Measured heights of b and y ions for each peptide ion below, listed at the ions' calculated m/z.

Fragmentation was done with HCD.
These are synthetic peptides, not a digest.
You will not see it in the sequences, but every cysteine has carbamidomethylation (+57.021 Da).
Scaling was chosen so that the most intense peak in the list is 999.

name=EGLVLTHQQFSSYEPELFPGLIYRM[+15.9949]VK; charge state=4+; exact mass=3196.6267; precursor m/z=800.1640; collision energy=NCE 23
peak 147.113 / 15 = y1, peak 187.071 / 47 = b2, peak 300.155 / 88 = b3,
peak 399.224 / 41 = b4, peak 503.769 / 27 = b9(2+), peak 512.308 / 13 = b5,
peak 526.962 / 301 = y13(3+), peak 546.815 / 62 = y9(2+), peak 577.304 / 60 = b10(2+),
peak 620.350 / 48 = y10(2+), peak 676.892 / 44 = y11(2+), peak 712.381 / 20 = y5,
peak 741.413 / 42 = y12(2+), peak 745.867 / 28 = b13(2+), peak 789.939 / 999 = y13(2+),
peak 810.389 / 81 = b14(2+), peak 854.461 / 175 = y14(2+), peak 862.433 / 25 = y21(3+),
peak 878.473 / 19 = b8, peak 896.116 / 83 = y22(3+), peak 933.811 / 103 = y23(3+),
peak 935.992 / 93 = y15(2+), peak 966.833 / 98 = y24(3+), peak 979.508 / 110 = y16(2+),
peak 1006.532 / 28 = b9, peak 1023.024 / 97 = y17(2+), peak 1023.535 / 122 = y26(3+),
peak 1092.623 / 37 = y9, peak 1096.558 / 27 = y18(2+), peak 1153.600 / 20 = b10,
peak 1619.770 / 23 = b14
END

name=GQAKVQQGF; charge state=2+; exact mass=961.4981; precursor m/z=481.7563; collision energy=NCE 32
peak 166.086 / 999 = y1, peak 186.087 / 927 = b2, peak 223.108 / 730 = y2,
peak 242.648 / 7 = b5(2+), peak 257.124 / 271 = b3, peak 306.677 / 93 = b6(2+),
peak 351.166 / 164 = y3, peak 370.706 / 24 = b7(2+), peak 385.219 / 78 = b4,
peak 399.217 / 27 = b8(2+), peak 479.225 / 114 = y4, peak 484.288 / 288 = b5,
peak 578.293 / 98 = y5, peak 612.346 / 370 = b6, peak 706.388 / 272 = y6,
peak 740.405 / 143 = b7, peak 777.425 / 692 = y7, peak 797.426 / 97 = b8
END

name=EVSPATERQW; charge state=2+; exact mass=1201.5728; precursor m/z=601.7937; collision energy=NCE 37
peak 205.097 / 44 = y1, peak 229.118 / 220 = b2, peak 316.150 / 24 = b3,
peak 333.156 / 24 = y2, peak 435.719 / 74 = b8(2+), peak 444.222 / 283 = y7(2+),
peak 487.738 / 20 = y8(2+), peak 489.257 / 192 = y3, peak 618.299 / 236 = y4,
peak 719.347 / 799 = y5, peak 790.384 / 899 = y6, peak 870.432 / 84 = b8,
peak 887.437 / 999 = y7, peak 974.469 / 632 = y8, peak 1073.537 / 14 = y9
END

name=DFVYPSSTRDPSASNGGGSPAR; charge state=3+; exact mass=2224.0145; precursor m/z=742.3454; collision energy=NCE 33
peak 175.119 / 59 = y1, peak 263.103 / 480 = b2, peak 343.209 / 21 = y3,
peak 362.171 / 131 = b3, peak 487.262 / 12 = y5, peak 544.284 / 21 = y6,
peak 601.305 / 54 = y7, peak 715.343 / 57 = y15(2+), peak 715.348 / 57 = y8,
peak 758.859 / 31 = y16(2+), peak 802.375 / 132 = y17(2+), peak 802.380 / 132 = y9,
peak 850.901 / 999 = y18(2+), peak 873.417 / 8 = y10, peak 932.433 / 321 = y19(2+),
peak 981.967 / 84 = y20(2+), peak 1057.502 / 194 = y12, peak 1172.529 / 22 = y13
END

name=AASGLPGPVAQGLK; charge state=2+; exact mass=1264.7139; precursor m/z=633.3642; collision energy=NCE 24
peak 143.081 / 18 = b2, peak 147.113 / 28 = y1, peak 230.114 / 18 = b3,
peak 260.197 / 14 = y2, peak 287.135 / 86 = b4, peak 317.218 / 9 = y3,
peak 400.219 / 343 = b5, peak 433.758 / 210 = y9(2+), peak 445.277 / 9 = y4,
peak 490.300 / 20 = y10(2+), peak 516.314 / 9 = y5, peak 554.293 / 15 = b7,
peak 562.327 / 12 = y12(2+), peak 712.435 / 36 = y7, peak 769.457 / 39 = y8,
peak 866.509 / 999 = y9, peak 1123.647 / 15 = y12
END

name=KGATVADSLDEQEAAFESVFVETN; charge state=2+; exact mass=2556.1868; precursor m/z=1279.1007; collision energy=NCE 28
peak 133.061 / 291 = y1, peak 234.108 / 520 = y2, peak 257.161 / 36 = b3,
peak 358.208 / 76 = b4, peak 363.151 / 337 = y3, peak 457.277 / 247 = b5,
peak 462.219 / 228 = y4, peak 528.314 / 157 = b6, peak 609.288 / 649 = y5,
peak 643.341 / 309 = b7, peak 672.818 / 248 = b13(2+), peak 708.336 / 617 = b14(2+),
peak 730.373 / 126 = b8, peak 743.855 / 999 = b15(2+), peak 795.388 / 97 = y7,
peak 817.389 / 592 = b16(2+), peak 843.457 / 242 = b9, peak 881.910 / 588 = b17(2+),
peak 924.431 / 95 = y8, peak 925.426 / 356 = b18(2+), peak 958.484 / 292 = b10,
peak 974.960 / 162 = b19(2+), peak 1048.495 / 245 = b20(2+), peak 1071.499 / 72 = y9,
peak 1087.527 / 235 = b11, peak 1098.029 / 116 = b21(2+), peak 1162.550 / 46 = b22(2+),
peak 1215.585 / 213 = b12, peak 1344.628 / 262 = b13, peak 1415.665 / 209 = b14,
peak 1486.702 / 256 = b15
END

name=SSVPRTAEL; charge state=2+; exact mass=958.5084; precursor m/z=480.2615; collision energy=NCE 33
peak 132.102 / 79 = y1, peak 175.071 / 93 = b2, peak 261.145 / 6 = y2,
peak 264.150 / 9 = b5(2+), peak 274.140 / 5 = b3, peak 343.695 / 29 = y6(2+),
peak 393.229 / 9 = y7(2+), peak 527.294 / 27 = b5, peak 589.330 / 21 = y5,
peak 628.341 / 9 = b6, peak 686.383 / 999 = y6, peak 699.378 / 30 = b7,
peak 785.452 / 111 = y7, peak 828.421 / 109 = b8, peak 872.484 / 24 = y8
END

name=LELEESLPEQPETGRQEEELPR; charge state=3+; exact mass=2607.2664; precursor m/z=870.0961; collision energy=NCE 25
peak 175.119 / 15 = y1, peak 243.134 / 260 = b2, peak 356.218 / 63 = b3,
peak 385.256 / 15 = y3, peak 485.261 / 49 = b4, peak 557.286 / 12 = y9(2+),
peak 607.810 / 8 = y10(2+), peak 614.303 / 37 = b5, peak 643.341 / 9 = y5,
peak 701.335 / 39 = b6, peak 720.857 / 81 = y12(2+), peak 784.887 / 50 = y13(2+),
peak 814.419 / 53 = b7, peak 849.408 / 39 = y14(2+), peak 897.935 / 999 = y15(2+),
peak 954.477 / 132 = y16(2+), peak 997.993 / 248 = y17(2+), peak 1062.514 / 219 = y18(2+),
peak 1127.035 / 163 = y19(2+), peak 1183.577 / 109 = y20(2+)
END

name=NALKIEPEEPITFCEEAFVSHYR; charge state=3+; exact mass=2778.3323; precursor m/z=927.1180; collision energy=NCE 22
peak 175.119 / 114 = y1, peak 186.087 / 44 = b2, peak 299.171 / 272 = b3,
peak 338.182 / 39 = y2, peak 427.266 / 47 = b4, peak 475.241 / 52 = y3,
peak 504.749 / 48 = y8(2+), peak 540.350 / 229 = b5, peak 562.273 / 313 = y4,
peak 649.285 / 141 = y10(2+), peak 661.342 / 155 = y5, peak 668.361 / 66 = b12(2+),
peak 669.393 / 440 = b6, peak 722.819 / 127 = y11(2+), peak 773.343 / 216 = y12(2+),
peak 808.410 / 154 = y6, peak 878.412 / 324 = y14(2+), peak 879.447 / 148 = y7,
peak 942.933 / 54 = y15(2+), peak 950.953 / 109 = b16(2+), peak 986.472 / 142 = b17(2+),
peak 1008.490 / 124 = y8, peak 1024.531 / 314 = b9, peak 1055.981 / 999 = y17(2+),
peak 1060.006 / 119 = b18(2+), peak 1109.540 / 129 = b19(2+), peak 1120.502 / 582 = y18(2+),
peak 1137.532 / 59 = y9, peak 1177.044 / 675 = y19(2+), peak 1234.668 / 62 = b11,
peak 1241.091 / 297 = y20(2+), peak 1303.118 / 67 = b22(2+), peak 1444.631 / 58 = y11
END

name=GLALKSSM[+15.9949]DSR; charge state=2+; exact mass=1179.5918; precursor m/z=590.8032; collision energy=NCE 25
peak 171.113 / 128 = b2, peak 175.119 / 21 = y1, peak 242.150 / 572 = b3,
peak 262.151 / 999 = y2, peak 355.234 / 287 = b4, peak 377.178 / 19 = y3,
peak 413.690 / 154 = y7(2+), peak 470.232 / 296 = y8(2+), peak 483.329 / 53 = b5,
peak 505.750 / 381 = y9(2+), peak 524.213 / 22 = y4, peak 562.292 / 44 = y10(2+),
peak 570.361 / 79 = b6, peak 611.245 / 123 = y5, peak 657.393 / 13 = b7,
peak 698.277 / 761 = y6, peak 804.428 / 14 = b8, peak 826.372 / 454 = y7,
peak 919.455 / 579 = b9, peak 939.456 / 92 = y8, peak 1010.494 / 82 = y9
END

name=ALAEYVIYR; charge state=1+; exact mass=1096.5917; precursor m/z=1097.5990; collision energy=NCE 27
peak 175.119 / 564 = y1, peak 338.182 / 140 = y2, peak 385.208 / 132 = b4,
peak 451.266 / 95 = y3, peak 548.271 / 316 = b5, peak 647.340 / 722 = b6,
peak 713.398 / 999 = y5, peak 760.424 / 308 = b7, peak 923.487 / 71 = b8
END

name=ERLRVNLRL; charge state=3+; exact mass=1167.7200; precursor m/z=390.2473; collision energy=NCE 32
peak 132.102 / 87 = y1, peak 278.172 / 271 = b4(2+), peak 286.151 / 179 = b2,
peak 288.203 / 253 = y2, peak 327.706 / 38 = b5(2+), peak 384.727 / 432 = b6(2+),
peak 385.753 / 999 = y6(2+), peak 399.235 / 80 = b3, peak 401.287 / 314 = y3,
peak 441.269 / 201 = b7(2+), peak 442.295 / 809 = y7(2+), peak 515.330 / 678 = y4,
peak 614.398 / 310 = y5
END